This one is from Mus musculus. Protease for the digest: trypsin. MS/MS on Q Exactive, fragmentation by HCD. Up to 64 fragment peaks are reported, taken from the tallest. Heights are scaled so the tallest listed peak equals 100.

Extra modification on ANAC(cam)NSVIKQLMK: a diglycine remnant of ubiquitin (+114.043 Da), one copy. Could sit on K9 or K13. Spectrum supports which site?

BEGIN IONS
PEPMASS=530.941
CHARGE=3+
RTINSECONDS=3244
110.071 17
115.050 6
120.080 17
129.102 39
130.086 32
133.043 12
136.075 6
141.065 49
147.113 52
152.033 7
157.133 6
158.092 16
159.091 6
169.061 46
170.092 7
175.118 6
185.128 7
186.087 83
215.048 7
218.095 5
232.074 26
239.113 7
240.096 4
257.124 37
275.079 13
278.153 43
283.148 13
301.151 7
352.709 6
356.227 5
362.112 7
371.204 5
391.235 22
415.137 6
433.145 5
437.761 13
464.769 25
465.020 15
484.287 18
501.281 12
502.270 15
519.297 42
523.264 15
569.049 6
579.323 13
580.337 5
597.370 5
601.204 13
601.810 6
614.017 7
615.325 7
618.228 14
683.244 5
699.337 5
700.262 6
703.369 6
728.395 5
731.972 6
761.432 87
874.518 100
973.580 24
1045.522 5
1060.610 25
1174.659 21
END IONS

The fragment evidence, y_1+ at 147.113, y_2+ at 278.153 and y_4+ at 519.297, agrees with K9 but not with K13. The site is K9: ANAC(cam)NSVIK(gg)QLMK.

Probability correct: 99%
Assigned peaks: {"129.102": "y_1-H2O+", "130.086": "y_1-NH3+", "133.043": "C(cam) immonium", "147.113": "y_1+", "158.092": "a_2+", "169.061": "b_2-NH3+", "186.087": "b_2+", "232.074": "int. AC(cam)", "239.113": "b_3-H2O+", "240.096": "b_3-NH3+", "257.124": "b_3+", "275.079": "int. C(cam)N", "278.153": "y_2+", "301.151": "int. NSV", "356.227": "int. IK(gg)", "362.112": "int. C(cam)NS", "371.204": "int. K(gg)Q", "391.235": "y_3+", "437.761": "y_6++", "484.287": "int. IK(gg)Q", "501.281": "y_4-H2O+", "502.270": "y_4-NH3+", "519.297": "y_4+", "579.323": "y_9-NH3++", "597.370": "int. IK(gg)QL", "601.204": "b_6-NH3+", "615.325": "int. K(gg)QLM", "618.228": "b_6+", "700.262": "b_7-NH3+", "703.369": "y_11++", "761.432": "y_5+", "874.518": "y_6+", "973.580": "y_7+", "1060.610": "y_8+", "1174.659": "y_9+"}